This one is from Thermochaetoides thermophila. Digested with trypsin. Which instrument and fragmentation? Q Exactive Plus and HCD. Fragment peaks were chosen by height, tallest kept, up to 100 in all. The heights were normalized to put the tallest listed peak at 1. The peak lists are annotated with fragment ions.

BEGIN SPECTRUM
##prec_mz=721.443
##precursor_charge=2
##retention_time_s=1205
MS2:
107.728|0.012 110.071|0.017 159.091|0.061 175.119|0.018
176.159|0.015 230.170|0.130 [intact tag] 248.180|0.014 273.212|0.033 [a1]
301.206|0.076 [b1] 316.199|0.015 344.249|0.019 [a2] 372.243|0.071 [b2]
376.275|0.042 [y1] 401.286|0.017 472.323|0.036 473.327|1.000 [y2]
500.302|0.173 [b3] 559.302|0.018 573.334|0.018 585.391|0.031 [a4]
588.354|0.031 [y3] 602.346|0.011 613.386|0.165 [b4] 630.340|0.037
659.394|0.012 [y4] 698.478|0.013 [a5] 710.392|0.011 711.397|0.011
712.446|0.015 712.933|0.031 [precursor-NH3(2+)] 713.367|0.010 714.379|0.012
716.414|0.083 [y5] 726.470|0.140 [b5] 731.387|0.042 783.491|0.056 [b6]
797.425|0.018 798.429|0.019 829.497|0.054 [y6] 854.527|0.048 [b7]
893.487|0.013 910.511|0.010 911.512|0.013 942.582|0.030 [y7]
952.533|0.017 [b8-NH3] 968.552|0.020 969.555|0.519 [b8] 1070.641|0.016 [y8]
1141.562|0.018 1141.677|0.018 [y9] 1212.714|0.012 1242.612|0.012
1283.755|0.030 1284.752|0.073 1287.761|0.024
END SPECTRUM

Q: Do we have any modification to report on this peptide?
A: Yes, it bears a TMT 6/10/11-plex tag on the N-terminus and a TMT 6/10/11-plex tag on K10.

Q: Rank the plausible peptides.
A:
* [TMT6plex]-AAQLLGADPK[TMT6plex] | 99%

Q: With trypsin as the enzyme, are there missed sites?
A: Zero.

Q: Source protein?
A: Glutathione S-transferase-like protein (CTHT_0020140, G0S391, Chaetomium thermophilum), residues 85 to 94.